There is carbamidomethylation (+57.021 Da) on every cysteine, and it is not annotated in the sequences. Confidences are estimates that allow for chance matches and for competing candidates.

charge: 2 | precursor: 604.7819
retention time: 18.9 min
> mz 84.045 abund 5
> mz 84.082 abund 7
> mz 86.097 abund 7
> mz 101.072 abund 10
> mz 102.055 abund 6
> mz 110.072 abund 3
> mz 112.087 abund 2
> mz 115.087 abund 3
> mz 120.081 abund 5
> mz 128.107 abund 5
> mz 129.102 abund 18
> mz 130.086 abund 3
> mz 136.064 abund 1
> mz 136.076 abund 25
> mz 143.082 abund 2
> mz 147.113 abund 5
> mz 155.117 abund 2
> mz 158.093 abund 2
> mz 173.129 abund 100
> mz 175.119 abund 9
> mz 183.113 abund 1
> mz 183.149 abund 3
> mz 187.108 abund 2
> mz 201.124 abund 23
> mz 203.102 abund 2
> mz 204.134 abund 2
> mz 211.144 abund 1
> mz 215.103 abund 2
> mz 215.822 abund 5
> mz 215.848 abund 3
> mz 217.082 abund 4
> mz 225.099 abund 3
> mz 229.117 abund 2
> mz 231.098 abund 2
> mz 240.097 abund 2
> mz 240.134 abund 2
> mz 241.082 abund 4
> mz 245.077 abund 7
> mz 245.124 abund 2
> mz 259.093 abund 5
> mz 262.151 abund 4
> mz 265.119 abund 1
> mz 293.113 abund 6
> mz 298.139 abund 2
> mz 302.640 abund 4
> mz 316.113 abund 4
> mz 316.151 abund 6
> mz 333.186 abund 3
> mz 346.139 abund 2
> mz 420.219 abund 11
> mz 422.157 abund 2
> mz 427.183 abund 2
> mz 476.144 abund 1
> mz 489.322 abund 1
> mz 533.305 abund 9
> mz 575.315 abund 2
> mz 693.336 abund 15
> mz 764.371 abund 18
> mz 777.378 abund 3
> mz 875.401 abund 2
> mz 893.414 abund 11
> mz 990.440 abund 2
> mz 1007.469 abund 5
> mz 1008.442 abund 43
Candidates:
  TVDEACLSASR 99%
PTMs: only the fixed ones
Formula: C47H81N15O20S
Intensity explained: 67%
Backbone bonds with an ion: 9 of 10
Species: Echinococcus multilocularis
Order taken from the database: T1-V2
Labelled peaks:
173.129	a2
1008.442	y9
201.124	b2
764.371	y7
693.336	y6
893.414	y8
420.219	y4
533.305	y5
175.119	y1
245.077	internal DE
86.097	Imm-L/I
316.151	b3
102.055	Imm-E
84.045	Imm-E-H2O
316.113	internal DEA
262.151	y2
217.082	internal DE-CO
333.186	y3
875.401	y8-H2O
158.093	y1-NH3
990.440	y9-H2O
215.103	internal VD
112.087	Imm-R-NH3
245.124	y2-NH3
187.108	internal VD-CO
427.183	b4-H2O
298.139	b3-H2O
183.113	b2-H2O
476.144	internal DEAC

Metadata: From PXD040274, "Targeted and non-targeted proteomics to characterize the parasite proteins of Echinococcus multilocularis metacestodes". The biological material was derived from Echinococcus multilocularis. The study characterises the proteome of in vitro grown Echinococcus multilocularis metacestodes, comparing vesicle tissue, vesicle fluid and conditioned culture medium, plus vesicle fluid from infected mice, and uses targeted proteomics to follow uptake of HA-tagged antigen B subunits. The sample: material: metacestode vesicle tissue; method: nanoLC C18, Q Exactive, data-dependent label-free. The protease used was trypsin. Note that fragmentation was by HCD.